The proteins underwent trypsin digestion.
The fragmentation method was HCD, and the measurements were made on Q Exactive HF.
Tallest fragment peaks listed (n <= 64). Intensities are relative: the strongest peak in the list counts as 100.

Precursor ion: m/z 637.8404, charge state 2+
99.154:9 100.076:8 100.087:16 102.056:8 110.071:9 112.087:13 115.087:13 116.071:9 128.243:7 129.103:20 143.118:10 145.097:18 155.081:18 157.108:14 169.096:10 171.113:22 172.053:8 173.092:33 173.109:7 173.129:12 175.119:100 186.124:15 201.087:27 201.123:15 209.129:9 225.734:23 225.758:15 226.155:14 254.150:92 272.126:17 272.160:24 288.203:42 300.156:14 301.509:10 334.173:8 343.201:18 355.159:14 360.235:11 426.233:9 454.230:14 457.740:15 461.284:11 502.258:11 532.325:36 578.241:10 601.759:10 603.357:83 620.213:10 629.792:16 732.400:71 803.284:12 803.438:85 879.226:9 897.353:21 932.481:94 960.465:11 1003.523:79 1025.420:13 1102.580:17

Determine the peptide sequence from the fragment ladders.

The 2+ precursor ion, m/z 637.8404, has neutral mass 1273.666 Da.

y ladder (C-terminus first), start = water + proton (19.018):
y1 175.119: +156.101 = R
y2 360.235: +185.116 = K(+57.02)
y3 461.284: +101.049 = T
y4 532.325: +71.041 = A
y5 603.357: +71.032 = A
y6 732.400: +129.043 = E
y7 803.438: +71.038 = A
y8 932.481: +129.043 = E
y9 1003.523: +71.042 = A
y10 1102.580: +99.057 = V
From the last y ion to the intact peptide (MH+): 172.09 = a gap (could be A + T, in either order)

The b-ion series, read from the N-terminus, with a start of 1.007 (one proton):
b2 173.092: +172.085 = a gap (could be A + T, in either order)
b3 272.160: +99.068 = V
b4 343.201: +71.041 = A

Partial sequence: [172.085 Da]VAEAEAATK(cam)R.

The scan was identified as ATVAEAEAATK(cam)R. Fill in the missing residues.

The gap of 172.085 is AT, calculated 172.085.
Total: 1273.663 Da calculated, 1273.666 Da from the precursor.

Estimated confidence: high
Explained peaks: 102.056 = imm(E), 112.087 = imm(R-NH3), 143.118 = internal VA-CO, 145.097 = a2, 155.081 = b2-H2O, 157.108 = y1-H2O, 171.113 = internal VA, 173.092 = b2, 173.129 = internal TV-CO, 175.119 = y1, 201.087 = internal AE, 201.123 = internal TV, 254.150 = b3-H2O, 272.126 = internal AEA, 272.160 = b3, 300.156 = internal VAE, 343.201 = b4, 360.235 = y2, 454.230 = b5-H2O, 457.740 = y8-H2O^2, 461.284 = y3, 502.258 = y9^2, 532.325 = y4, 603.357 = y5, 732.400 = y6, 803.438 = y7, 932.481 = y8, 1003.523 = y9, 1102.580 = y10